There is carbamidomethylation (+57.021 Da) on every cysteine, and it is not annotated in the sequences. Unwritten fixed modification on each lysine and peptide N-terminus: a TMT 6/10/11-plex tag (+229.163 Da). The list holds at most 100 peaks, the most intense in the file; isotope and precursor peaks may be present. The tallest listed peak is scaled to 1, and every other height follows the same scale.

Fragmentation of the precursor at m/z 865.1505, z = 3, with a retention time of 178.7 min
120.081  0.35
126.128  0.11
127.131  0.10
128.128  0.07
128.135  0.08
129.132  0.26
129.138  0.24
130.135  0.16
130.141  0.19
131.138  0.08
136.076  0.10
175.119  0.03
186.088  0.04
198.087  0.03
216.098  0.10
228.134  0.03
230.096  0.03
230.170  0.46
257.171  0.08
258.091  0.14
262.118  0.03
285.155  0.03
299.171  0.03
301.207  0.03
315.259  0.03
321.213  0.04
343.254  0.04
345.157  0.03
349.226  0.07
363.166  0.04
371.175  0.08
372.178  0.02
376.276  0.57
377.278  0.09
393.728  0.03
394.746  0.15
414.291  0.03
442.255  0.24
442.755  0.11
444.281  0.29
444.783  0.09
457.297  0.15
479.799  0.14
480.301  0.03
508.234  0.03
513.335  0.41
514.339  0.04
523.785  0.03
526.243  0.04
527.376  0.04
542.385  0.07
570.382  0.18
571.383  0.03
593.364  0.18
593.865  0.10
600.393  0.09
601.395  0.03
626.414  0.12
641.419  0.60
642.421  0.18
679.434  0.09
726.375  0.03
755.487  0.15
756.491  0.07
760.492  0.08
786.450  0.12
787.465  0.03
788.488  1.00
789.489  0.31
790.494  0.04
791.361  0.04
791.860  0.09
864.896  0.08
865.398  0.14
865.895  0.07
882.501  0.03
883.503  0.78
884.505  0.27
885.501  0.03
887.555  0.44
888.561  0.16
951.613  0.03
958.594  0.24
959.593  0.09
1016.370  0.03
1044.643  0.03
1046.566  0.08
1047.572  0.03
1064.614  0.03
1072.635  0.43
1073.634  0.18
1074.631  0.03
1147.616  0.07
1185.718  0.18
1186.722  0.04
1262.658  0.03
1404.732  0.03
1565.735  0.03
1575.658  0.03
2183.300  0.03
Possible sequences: {"LNLAFVANLFNTYPCLHK": "high, 99%"}
Modified residues: only the fixed ones | Formula: C116[13C]8H191N27[15N]2O29S | Calculated monoisotopic mass: 2592.4292 Da | Precursor error: +0.2 ppm | Share of listed intensity explained: 81% | Bond coverage: 16 of 17 | Source protein: Plastin-1 (PLS1, Q14651) | Protein's organism: Homo sapiens | Precursor neutral mass: 2592.430 Da
Identified fragments: F immonium 120.081, tag reporter 126.128, tag reporter 127.131, tag reporter 128.128, tag reporter 128.135, tag reporter 129.132, tag reporter 129.138, tag reporter 130.135, tag reporter 130.141, tag reporter 131.138, Y immonium 136.076, AN internal 186.088, NT-H2O internal 198.087, NT internal 216.098, NL internal 228.134, PC-CO internal 230.096, intact tag 230.170, y2 2+ 257.171, PC internal 258.091, FN internal 262.118, VAN internal 285.155, NLA internal 299.171, a1 315.259, b1 343.254, FNT-H2O internal 345.157, FNT internal 363.166, PCL internal 371.175, PCL internal iso1 372.178, y1 376.276, y1 iso1 377.278, y4 2+ 393.728, y5 2+ 442.255, y5 2+ iso1 442.755, b2 457.297, PCLH internal 508.234, y2 513.335, y2 iso1 514.339, y6 2+ 523.785, a3 542.385, b3 570.382, b3 iso1 571.383, y3 626.414, b4 641.419, b4 iso1 642.421, a5 760.492, y4 786.450, b5 788.488, b5 iso1 789.489, b5 iso2 790.494, y5 883.503, y5 iso1 884.505, y5 iso2 885.501, b6 887.555, b6 iso1 888.561, b7 958.594, b7 iso1 959.593, a8 1044.643, y6 1046.566, y6 iso1 1047.572, b8 1072.635, b8 iso1 1073.634, b8 iso2 1074.631, y7 1147.616, b9 1185.718, b9 iso1 1186.722

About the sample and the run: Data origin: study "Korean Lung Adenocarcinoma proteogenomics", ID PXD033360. Sampled organism(s): Homo sapiens. The sample: material: lung tissue; clinical group: never-smoker lung adenocarcinoma without EGFR or ALK alteration; extract: tryptic peptides, high-pH reversed-phase fraction, global proteome; fraction: 16. For digestion, trypsin was used. Fragmentation by HCD; spectra measured on Q Exactive.